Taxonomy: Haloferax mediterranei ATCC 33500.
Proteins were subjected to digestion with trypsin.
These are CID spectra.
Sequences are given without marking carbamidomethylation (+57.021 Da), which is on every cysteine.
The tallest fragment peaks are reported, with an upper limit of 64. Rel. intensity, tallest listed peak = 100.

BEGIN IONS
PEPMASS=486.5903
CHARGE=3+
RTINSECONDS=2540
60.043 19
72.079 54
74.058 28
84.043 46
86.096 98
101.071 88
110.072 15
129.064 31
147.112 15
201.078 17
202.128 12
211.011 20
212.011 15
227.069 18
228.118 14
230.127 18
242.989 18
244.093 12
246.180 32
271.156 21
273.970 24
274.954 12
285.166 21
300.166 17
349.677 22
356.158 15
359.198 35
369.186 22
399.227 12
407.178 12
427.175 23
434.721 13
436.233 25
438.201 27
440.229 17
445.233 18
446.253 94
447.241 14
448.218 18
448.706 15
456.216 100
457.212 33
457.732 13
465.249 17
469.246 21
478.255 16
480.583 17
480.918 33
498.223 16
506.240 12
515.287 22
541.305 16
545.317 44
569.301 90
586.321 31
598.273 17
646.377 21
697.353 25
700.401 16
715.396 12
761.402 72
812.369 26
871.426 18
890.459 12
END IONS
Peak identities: 60.043 Imm-S, 72.079 Imm-V, 84.043 Imm-E-18, 86.096 Imm-L/I, 101.071 Imm-Q, 147.112 y_1, 244.093 internal QD, 246.180 y_2, 369.186 b_3, 436.233 y_8-18^2, 438.201 b_4-18, 445.233 y_8^2, 446.253 y_4, 448.218 b_8-18^2, 448.706 b_8-17^2, 456.216 b_4, 457.212 b_8^2, 480.583 prec-18^3, 480.918 prec-17^3, 541.305 a_5, 569.301 b_5, 598.273 b_11-17^2, 646.377 y_6, 697.353 b_6, 761.402 y_7
Candidates, best first:
1) RPDSLQDTVAEVK, probability 99%
Mods: none
Molecular formula: C61H104N18O23
Calculated mass: 1456.7522 Da
Precursor mass error: -2.1 ppm
Share of listed intensity explained: 58%
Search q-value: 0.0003
Protein match: Large ribosomal subunit protein uL15 (rplO, I3R7N7)
Residues the ladder does not order: R1-D3, A10-E11